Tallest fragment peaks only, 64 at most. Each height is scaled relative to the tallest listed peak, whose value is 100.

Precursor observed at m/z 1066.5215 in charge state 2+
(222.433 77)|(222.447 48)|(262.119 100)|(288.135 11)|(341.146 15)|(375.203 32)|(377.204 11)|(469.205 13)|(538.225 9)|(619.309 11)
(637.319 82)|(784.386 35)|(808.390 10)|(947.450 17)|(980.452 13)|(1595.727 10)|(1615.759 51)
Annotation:
377.204: y3 +TEK
637.319: y5 +PY
784.386: y6 +F
947.450: y7 +Y
1615.759: y14
808.390: y14^2+
262.119: b2 +FN
375.203: b3 +I
619.309: y5-H2O
341.146: internal-PGAD
469.205: internal-PGADQ
Peptide candidates:
#1 FNIAAPGADQSIYFPYTEK [probable, 90%]
Calculated monoisotopic mass: 2131.0262 Da | Precursor error: +1.0 ppm | Explained intensity: 69% | Cleavages seen: 7 of 18 | Protein match: Sucrose synthase (KK1_029972, A0A151S0L2) | Protein positions: 524-542 | Taxon: Cajanus cajan

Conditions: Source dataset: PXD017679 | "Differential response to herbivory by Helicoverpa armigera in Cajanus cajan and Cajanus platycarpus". Species: Cajanus cajan. Sample details: material: leaf. Proteins were cut into peptides with trypsin. Instrument = Q Exactive HF.